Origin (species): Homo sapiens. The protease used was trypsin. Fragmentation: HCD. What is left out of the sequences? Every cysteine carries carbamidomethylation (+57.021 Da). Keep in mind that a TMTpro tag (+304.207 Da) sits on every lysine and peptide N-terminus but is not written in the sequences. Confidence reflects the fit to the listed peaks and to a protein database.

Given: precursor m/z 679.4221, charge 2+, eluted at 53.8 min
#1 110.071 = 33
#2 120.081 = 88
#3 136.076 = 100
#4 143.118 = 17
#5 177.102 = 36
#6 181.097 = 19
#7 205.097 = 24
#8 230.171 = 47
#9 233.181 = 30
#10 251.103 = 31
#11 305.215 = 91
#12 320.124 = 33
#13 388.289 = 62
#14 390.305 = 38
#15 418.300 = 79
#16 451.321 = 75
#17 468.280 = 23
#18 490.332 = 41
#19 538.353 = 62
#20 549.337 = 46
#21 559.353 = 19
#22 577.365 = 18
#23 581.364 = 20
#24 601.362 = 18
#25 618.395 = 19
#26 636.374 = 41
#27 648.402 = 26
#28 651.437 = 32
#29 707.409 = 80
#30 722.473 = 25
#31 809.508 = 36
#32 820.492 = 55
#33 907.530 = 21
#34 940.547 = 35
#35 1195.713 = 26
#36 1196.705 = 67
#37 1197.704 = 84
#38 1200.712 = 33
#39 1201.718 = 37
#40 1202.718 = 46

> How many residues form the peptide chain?
Its length is 7 residues.

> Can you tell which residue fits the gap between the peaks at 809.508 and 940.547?
For a gap of 131.039, the match is methionine (M), with residue mass 131.040.

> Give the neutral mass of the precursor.
1356.830 Da. Working: subtract the proton mass 1.00728 from the m/z, then multiply by 2.

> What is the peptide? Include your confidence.
- LMSAISK	0.99

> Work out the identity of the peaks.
{"intact tag": 305.22, "a(1)": 390.31, "b(1)": 418.30, "y(1)": 451.32, "y(2)": 538.35, "b(2)": 549.34, "b(3)": 636.37, "y(3)": 651.44, "b(4)": 707.41, "y(4)": 722.47, "y(5)": 809.51, "b(5)": 820.49, "b(6)": 907.53, "y(6)": 940.55}

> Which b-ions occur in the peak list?
b1, b2, b3, b4, b5 and b6.

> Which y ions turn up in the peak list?
y1, y2, y3, y4, y5 and y6.

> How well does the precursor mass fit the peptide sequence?
Calculated m/z 679.4221 implies an error of 0.0 ppm.